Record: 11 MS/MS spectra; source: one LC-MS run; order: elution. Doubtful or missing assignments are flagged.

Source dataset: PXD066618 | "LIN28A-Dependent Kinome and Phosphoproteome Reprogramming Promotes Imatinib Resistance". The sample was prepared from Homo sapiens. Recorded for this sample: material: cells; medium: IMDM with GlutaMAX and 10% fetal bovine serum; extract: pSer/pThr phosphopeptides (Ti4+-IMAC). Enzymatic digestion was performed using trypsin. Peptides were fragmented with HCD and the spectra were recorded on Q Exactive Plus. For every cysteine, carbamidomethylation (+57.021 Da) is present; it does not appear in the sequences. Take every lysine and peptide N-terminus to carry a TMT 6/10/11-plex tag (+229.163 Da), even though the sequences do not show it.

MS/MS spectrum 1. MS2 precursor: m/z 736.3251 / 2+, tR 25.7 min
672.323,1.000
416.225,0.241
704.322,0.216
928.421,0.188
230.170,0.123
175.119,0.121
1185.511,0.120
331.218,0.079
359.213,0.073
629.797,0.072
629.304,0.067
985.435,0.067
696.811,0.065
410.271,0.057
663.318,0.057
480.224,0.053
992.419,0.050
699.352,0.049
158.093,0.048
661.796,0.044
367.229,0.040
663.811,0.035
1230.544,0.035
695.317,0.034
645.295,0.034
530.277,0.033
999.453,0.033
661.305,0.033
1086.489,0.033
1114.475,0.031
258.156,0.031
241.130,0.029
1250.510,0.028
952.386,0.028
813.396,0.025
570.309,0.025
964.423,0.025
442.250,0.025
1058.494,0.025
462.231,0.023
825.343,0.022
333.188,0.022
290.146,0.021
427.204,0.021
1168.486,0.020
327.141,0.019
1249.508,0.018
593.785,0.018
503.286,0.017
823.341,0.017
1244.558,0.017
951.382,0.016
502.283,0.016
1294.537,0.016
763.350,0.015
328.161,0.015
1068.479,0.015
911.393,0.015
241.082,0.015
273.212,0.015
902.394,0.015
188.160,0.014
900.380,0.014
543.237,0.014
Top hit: EM[Oxidation]QENDASM[Oxidation]R
Estimated confidence: probable
Share of listed intensity explained: 39%
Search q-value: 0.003
Taxon: Homo sapiens
Order not fixed by the main ion series: M2-E4, N5-D6, A7-M9
Fragment annotation:
416.23 → y4-CH4SO
704.32 → parent-CH4SO++
928.42 → b6-CH4SO
230.17 → cleaved tag
175.12 → y1
331.22 → a1
359.21 → b1
480.22 → y4
992.42 → b6
699.35 → b4-CH4SO
158.09 → y1-NH3
645.30 → y6-CH4SO
999.45 → b7-CH4SO
1086.49 → b8-CH4SO
258.16 → y2-CH4SO
813.40 → b5-CH4SO
570.31 → b3-CH4SO
964.42 → a6
442.25 → b2-CH4SO
763.35 → b4
902.39 → y8-CH4SO

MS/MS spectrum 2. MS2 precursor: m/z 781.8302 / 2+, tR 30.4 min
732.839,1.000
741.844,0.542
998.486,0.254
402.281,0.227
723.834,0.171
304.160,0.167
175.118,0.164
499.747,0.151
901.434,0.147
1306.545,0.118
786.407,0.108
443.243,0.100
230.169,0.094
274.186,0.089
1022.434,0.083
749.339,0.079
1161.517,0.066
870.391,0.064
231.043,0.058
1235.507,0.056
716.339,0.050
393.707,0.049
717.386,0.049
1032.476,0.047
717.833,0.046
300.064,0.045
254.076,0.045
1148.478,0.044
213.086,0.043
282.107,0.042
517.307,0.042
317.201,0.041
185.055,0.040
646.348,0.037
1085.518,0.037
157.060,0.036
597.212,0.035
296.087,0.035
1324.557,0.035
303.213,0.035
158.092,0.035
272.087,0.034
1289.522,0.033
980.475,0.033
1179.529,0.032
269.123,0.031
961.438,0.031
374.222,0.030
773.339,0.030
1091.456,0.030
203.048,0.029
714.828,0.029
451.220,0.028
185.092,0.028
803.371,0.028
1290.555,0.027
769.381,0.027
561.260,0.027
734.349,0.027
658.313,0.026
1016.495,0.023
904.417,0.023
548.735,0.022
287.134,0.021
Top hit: SGS[Phospho]GSESTGAEER
Estimated confidence: confident
Share of listed intensity explained: 42%
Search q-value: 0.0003
Taxon: Homo sapiens
Order not fixed by the main ion series: G4-E6, S7-T8, G9-E11
Fragment annotation:
732.84 → parent-H3PO4++
304.16 → y2
175.12 → y1
443.24 → b3-H3PO4
230.17 → cleaved tag
1022.43 → y10
749.34 → y7
1161.52 → b11-H3PO4
716.34 → b6-H3PO4
1032.48 → b10-H3PO4
1148.48 → y12-H3PO4
317.20 → b1
158.09 → y1-NH3
961.44 → b9-H3PO4
374.22 → b2
1091.46 → y11-H3PO4
803.37 → b7-H3PO4
1290.56 → b12-H3PO4
561.26 → y5
904.42 → b8-H3PO4
287.13 → y2-NH3

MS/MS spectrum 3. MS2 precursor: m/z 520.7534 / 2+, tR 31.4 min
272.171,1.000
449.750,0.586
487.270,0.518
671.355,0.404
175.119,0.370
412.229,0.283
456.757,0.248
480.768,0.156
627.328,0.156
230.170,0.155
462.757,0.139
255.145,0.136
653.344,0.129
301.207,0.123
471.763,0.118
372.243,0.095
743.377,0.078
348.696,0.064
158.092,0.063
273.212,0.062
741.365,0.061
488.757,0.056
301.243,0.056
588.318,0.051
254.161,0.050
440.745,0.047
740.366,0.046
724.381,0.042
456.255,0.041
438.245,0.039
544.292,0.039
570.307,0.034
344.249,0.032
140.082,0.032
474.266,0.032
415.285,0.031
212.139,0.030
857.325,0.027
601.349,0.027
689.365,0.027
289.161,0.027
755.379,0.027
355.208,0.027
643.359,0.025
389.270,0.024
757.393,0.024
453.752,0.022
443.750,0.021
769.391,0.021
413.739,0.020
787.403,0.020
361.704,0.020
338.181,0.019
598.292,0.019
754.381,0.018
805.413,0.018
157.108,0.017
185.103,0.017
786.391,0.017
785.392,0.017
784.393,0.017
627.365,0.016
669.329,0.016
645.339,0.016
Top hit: AADTT[Phospho]PR
Estimated confidence: confident
Share of listed intensity explained: 53%
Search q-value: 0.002
Order not fixed by the main ion series: none
Fragment annotation:
272.17 → y2
487.27 → b3
671.36 → b5-H3PO4
175.12 → y1
230.17 → cleaved tag
255.15 → y2-NH3
301.21 → b1
471.76 → parent-H3PO4++
372.24 → b2
158.09 → y1-NH3
273.21 → a1
588.32 → b4
254.16 → y2-H2O
456.26 → y4-H3PO4
570.31 → b4-H2O
344.25 → a2
355.21 → y3-H3PO4
157.11 → y1-H2O

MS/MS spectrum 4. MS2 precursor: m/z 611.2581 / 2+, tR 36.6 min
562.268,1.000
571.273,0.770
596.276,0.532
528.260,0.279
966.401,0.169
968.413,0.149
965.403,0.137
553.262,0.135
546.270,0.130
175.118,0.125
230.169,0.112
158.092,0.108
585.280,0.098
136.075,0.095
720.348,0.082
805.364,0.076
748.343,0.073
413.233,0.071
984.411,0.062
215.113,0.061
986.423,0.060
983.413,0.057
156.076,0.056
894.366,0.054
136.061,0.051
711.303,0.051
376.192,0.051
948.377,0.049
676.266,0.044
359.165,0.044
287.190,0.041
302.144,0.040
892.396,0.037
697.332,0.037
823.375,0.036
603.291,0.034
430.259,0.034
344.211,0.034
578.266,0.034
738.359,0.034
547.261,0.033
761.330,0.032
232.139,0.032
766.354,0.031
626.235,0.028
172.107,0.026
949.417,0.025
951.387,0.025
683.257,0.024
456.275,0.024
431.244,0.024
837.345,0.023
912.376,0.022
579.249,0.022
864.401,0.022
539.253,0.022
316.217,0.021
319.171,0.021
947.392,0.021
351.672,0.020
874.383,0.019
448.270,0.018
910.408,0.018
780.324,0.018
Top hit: GGS[Phospho]DGYGSGR
Estimated confidence: confident
Share of listed intensity explained: 56%
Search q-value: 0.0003
Taxon: Homo sapiens
Order not fixed by the main ion series: none
Fragment annotation:
562.27 → parent-H3PO4++
596.28 → y6
528.26 → b4-H3PO4
175.12 → y1
230.17 → cleaved tag
158.09 → y1-NH3
585.28 → b5-H3PO4
136.08 → immonium Y
805.36 → b7-H3PO4
748.34 → b6-H3PO4
413.23 → b3-H3PO4
215.11 → y2-NH3
711.30 → y7
376.19 → y4
359.17 → y4-NH3
287.19 → b1
302.14 → y3-NH3
892.40 → b8-H3PO4
344.21 → b2
578.27 → y6-H2O
232.14 → y2
626.24 → b4
949.42 → b9-H3PO4
683.26 → b5
837.35 → y9-H3PO4
579.25 → y6-NH3
539.25 → y5
316.22 → a2
319.17 → y3
780.32 → y8-H3PO4

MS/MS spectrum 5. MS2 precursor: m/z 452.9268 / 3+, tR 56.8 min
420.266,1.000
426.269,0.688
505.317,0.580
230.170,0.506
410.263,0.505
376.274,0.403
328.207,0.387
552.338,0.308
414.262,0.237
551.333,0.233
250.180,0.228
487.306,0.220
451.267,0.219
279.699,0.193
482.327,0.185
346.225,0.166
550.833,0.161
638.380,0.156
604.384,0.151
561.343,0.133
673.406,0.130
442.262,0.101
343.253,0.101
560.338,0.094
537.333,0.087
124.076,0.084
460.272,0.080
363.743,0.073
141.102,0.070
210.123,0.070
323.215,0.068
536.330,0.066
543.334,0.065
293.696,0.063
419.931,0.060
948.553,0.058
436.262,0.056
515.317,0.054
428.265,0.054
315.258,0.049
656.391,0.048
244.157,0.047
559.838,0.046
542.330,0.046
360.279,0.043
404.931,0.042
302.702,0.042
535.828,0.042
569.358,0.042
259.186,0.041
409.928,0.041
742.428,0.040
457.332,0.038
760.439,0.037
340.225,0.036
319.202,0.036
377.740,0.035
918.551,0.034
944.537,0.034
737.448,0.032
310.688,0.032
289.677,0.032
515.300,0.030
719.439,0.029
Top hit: IRSS[Phospho]VEK
Estimated confidence: confident
Share of listed intensity explained: 47%
Taxon: Homo sapiens
Order not fixed by the main ion series: none
Fragment annotation:
420.27 → parent-H3PO4+++
505.32 → y2
230.17 → cleaved tag
376.27 → y1
328.21 → b4-H3PO4++
250.18 → b2++
487.31 → y2-H2O
482.33 → b2-NH3
604.38 → y3
673.41 → y4-H3PO4
442.26 → b6-H3PO4++
343.25 → b1
293.70 → b3++
315.26 → a1
244.16 → y2-H2O++
569.36 → b3-NH3
760.44 → y5-H3PO4
377.74 → b5-H3PO4++

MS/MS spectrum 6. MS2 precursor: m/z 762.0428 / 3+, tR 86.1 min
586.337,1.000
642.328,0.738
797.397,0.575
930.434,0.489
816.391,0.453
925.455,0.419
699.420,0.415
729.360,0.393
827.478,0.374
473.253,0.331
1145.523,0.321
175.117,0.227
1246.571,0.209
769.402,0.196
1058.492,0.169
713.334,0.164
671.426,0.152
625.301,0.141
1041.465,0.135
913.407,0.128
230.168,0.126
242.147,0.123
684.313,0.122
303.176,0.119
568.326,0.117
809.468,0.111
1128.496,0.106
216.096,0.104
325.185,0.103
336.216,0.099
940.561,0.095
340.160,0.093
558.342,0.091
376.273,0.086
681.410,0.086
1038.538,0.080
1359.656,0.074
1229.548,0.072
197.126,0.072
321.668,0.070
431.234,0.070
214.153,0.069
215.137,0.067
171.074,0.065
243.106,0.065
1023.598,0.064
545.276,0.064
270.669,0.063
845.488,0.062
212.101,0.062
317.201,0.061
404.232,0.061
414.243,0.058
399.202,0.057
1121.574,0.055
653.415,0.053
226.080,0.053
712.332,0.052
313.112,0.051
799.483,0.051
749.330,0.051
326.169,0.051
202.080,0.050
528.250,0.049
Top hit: SSS[Phospho]LIQLTSQNSSPNQQR
Estimated confidence: probable
Share of listed intensity explained: 84%
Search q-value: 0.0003
Taxon: Homo sapiens
Order not fixed by the main ion series: S3-L4
Fragment annotation:
586.34 → b4-H3PO4
642.33 → y5
797.40 → b5
930.43 → y8
816.39 → y7
925.46 → b6
699.42 → b5-H3PO4
729.36 → y6
827.48 → b6-H3PO4
473.25 → b3-H3PO4
1145.52 → y10
175.12 → y1
1246.57 → y11
769.40 → a5
1058.49 → y9
625.30 → y5-NH3
1041.47 → y9-NH3
913.41 → y8-NH3
230.17 → cleaved tag
242.15 → internal IQ
684.31 → b4
303.18 → y2
1128.50 → y10-NH3
216.10 → internal SQ
940.56 → b7-H3PO4
340.16 → internal PNQ
1038.54 → b7
1359.66 → y12
1229.55 → y11-NH3
197.13 → internal LT-H2O
321.67 → y5++
431.23 → y3
214.15 → internal IQ-CO
215.14 → internal LT
243.11 → internal QN
545.28 → y4
212.10 → internal PN
317.20 → b1
404.23 → b2
1121.57 → b8-H2O
712.33 → y6-NH3
202.08 → internal NS
528.25 → y4-NH3

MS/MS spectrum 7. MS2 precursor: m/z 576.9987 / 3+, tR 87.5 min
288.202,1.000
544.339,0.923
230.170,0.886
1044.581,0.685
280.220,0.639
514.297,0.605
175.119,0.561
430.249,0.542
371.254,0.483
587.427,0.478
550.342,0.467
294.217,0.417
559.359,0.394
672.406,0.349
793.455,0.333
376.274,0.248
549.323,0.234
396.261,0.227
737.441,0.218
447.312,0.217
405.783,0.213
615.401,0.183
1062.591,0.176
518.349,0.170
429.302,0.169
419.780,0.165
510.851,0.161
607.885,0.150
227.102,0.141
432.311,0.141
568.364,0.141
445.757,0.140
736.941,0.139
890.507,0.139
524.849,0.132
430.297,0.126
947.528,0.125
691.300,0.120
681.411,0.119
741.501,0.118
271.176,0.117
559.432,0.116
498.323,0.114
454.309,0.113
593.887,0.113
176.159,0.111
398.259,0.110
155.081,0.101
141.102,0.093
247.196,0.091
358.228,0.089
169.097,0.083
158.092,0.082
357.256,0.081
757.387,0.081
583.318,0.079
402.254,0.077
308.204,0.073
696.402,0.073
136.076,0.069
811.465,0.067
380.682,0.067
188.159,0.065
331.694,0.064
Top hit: KPGPPLS[Phospho]PEIR
Estimated confidence: confident
Share of listed intensity explained: 59%
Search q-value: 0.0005
Taxon: Homo sapiens
Order not fixed by the main ion series: P2-G3, P5-L6, P8-E9
Fragment annotation:
288.20 → y2
544.34 → parent-H3PO4+++
230.17 → cleaved tag
1044.58 → y10-H3PO4
514.30 → y4
175.12 → y1
371.25 → b3++
587.43 → b1
294.22 → b1++
559.36 → b7-H3PO4++
672.41 → b9-H3PO4++
793.46 → y7-H3PO4
419.78 → b4++
607.89 → b8-H3PO4++
227.10 → internal PE
445.76 → y8-H3PO4++
890.51 → y8-H3PO4
524.85 → b6++
947.53 → y9-H3PO4
741.50 → b3
271.18 → y2-NH3
559.43 → a1
155.08 → internal PG
158.09 → y1-NH3
583.32 → y5-H3PO4
696.40 → y6-H3PO4

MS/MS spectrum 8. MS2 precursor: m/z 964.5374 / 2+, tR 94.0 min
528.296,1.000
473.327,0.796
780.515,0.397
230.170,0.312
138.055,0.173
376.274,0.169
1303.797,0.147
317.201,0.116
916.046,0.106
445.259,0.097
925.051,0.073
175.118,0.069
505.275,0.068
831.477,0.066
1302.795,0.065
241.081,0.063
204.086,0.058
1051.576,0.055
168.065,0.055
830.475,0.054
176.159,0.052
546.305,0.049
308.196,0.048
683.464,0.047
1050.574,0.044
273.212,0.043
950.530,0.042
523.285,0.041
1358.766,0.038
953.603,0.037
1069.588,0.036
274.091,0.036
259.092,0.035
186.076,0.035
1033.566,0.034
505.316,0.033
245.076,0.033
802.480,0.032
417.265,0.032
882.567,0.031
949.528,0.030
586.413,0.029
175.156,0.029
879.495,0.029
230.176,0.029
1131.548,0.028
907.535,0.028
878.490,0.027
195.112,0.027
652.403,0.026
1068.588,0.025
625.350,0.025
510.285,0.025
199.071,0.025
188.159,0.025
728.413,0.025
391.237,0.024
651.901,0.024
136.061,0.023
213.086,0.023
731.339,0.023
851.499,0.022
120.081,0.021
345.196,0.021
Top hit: SQT[Phospho]PPGVATPPIPK
Estimated confidence: confident
Share of listed intensity explained: 64%
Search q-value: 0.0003
Taxon: Homo sapiens
Order not fixed by the main ion series: P4-T9
Fragment annotation:
528.30 → b3-H3PO4
473.33 → y2
780.52 → y5
230.17 → cleaved tag
376.27 → y1
317.20 → b1
445.26 → b2
1302.80 → y11
1051.58 → b9-H3PO4 M+1
308.20 → internal PPI
683.46 → y4
1050.57 → b9-H3PO4
523.29 → internal PPGVAT
417.27 → a2
949.53 → b8-H3PO4
586.41 → y3
879.50 → b7-H3PO4 M+1
878.49 → b7-H3PO4
195.11 → internal PP
652.40 → y11++ M+1
625.35 → b4-H3PO4
651.90 → y11++

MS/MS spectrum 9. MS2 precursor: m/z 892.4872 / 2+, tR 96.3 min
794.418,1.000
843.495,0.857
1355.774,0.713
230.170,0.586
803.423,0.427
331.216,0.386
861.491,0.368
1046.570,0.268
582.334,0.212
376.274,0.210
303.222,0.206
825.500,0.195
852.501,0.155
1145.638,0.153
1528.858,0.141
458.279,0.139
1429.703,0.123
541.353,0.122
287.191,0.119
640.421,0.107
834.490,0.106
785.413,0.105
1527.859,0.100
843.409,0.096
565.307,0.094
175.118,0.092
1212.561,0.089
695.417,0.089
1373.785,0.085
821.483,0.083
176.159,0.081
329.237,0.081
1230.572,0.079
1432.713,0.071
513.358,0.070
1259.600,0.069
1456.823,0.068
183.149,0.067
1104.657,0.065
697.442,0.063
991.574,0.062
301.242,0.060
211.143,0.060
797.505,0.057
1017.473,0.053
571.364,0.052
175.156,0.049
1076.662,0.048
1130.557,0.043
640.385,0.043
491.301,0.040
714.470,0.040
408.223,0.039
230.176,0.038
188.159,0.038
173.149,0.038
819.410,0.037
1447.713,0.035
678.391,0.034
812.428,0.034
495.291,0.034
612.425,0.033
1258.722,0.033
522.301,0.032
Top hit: TPIVGQPS[Phospho]IPGGPVR
Estimated confidence: confident
Share of listed intensity explained: 55%
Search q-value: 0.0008
Taxon: Bos taurus
Order not fixed by the main ion series: P2-I3, P7-S8, P10-V14
Fragment annotation:
843.50 → parent-H3PO4++
1355.77 → y14-H3PO4
230.17 → cleaved tag
331.22 → b1
861.49 → y9-H3PO4
1046.57 → y11-H3PO4
582.33 → y6
303.22 → a1
825.50 → b6
1145.64 → y12-H3PO4
541.35 → b3
640.42 → b4
565.31 → y6-NH3
175.12 → y1
695.42 → y7
513.36 → a3
183.15 → internal PI-CO
1104.66 → b9-H3PO4
697.44 → b5
991.57 → b8-H3PO4
211.14 → internal PI
797.51 → a6
408.22 → internal PGGPV
678.39 → y7-NH3
495.29 → internal PIVGQ
612.43 → a4
1258.72 → b11-H3PO4

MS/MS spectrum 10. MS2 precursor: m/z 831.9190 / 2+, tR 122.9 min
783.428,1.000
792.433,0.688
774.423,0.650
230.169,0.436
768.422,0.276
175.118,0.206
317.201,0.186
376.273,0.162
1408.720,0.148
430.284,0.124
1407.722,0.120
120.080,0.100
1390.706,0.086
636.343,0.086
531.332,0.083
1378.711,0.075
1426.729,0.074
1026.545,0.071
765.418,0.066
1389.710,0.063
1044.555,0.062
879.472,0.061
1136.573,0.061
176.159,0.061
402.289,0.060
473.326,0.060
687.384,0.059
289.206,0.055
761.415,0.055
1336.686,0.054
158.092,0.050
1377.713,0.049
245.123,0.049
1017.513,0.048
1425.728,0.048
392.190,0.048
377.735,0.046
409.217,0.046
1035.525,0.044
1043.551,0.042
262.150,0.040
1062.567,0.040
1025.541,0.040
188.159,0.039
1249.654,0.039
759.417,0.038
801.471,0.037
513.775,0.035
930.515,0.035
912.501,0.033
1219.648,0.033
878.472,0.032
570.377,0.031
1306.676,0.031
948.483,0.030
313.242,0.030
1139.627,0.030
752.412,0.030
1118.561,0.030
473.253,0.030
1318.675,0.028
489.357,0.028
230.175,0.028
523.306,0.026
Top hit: SLTS[Phospho]SLENIFSR
Estimated confidence: possible
Could also be: SLTSS[Phospho]LENIFSR, unlikely
The doubt is over which residue is modified.
Taxon: Homo sapiens
Fragment annotation for the leading candidate:
230.17 → cleaved tag
175.12 → y1
317.20 → b1
430.28 → b2
120.08 → immonium F
636.34 → y5
531.33 → b3
402.29 → a2
687.38 → b5-H3PO4
289.21 → a1
158.09 → y1-NH3
245.12 → y2-NH3
392.19 → y3-NH3
409.22 → y3
1043.55 → b8-H3PO4
262.15 → y2
878.47 → y7

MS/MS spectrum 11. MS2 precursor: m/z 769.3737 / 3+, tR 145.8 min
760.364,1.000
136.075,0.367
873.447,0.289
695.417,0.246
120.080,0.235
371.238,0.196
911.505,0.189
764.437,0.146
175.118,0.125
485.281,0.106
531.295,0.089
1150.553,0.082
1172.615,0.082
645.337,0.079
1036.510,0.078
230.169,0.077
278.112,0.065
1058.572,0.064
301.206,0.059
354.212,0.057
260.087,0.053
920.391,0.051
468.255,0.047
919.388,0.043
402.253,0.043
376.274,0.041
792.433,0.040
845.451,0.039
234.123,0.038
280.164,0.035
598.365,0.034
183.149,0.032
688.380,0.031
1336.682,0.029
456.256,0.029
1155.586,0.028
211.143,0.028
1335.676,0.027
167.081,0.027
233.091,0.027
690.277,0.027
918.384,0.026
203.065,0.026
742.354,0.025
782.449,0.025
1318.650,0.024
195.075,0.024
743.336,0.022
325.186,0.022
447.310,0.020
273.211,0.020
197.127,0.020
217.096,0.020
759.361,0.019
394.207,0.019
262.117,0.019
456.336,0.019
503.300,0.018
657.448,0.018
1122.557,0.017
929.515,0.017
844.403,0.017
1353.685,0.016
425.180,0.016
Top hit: ATENDIYNFFS[Phospho]PLNPVR
Estimated confidence: confident
Share of listed intensity explained: 86%
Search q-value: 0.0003
Order not fixed by the main ion series: F9-S11, P15-V16
Fragment annotation:
760.36 → b5
136.08 → immonium Y
873.45 → b6
695.42 → y6
120.08 → immonium F
371.24 → y3
911.51 → y8-H3PO4
764.44 → y7-H3PO4
175.12 → y1
485.28 → y4
531.30 → b3
1150.55 → b8
1172.62 → y10-H3PO4
645.34 → b4
1036.51 → b7
230.17 → cleaved tag
278.11 → internal YN
1058.57 → y9-H3PO4
301.21 → b1
354.21 → y3-NH3
468.26 → y4-NH3
402.25 → b2
845.45 → a6
234.12 → internal NF-CO
598.37 → y5
183.15 → internal PL-CO
1336.68 → y11-H3PO4 M+1
456.26 → y8-H3PO4++
211.14 → internal PL
1335.68 → y11-H3PO4
742.35 → b5-H2O
743.34 → b5-NH3
325.19 → internal PLN
273.21 → a1
197.13 → internal PV
262.12 → internal NF
503.30 → a3
1122.56 → a8
844.40 → y7-H2O
425.18 → internal YNF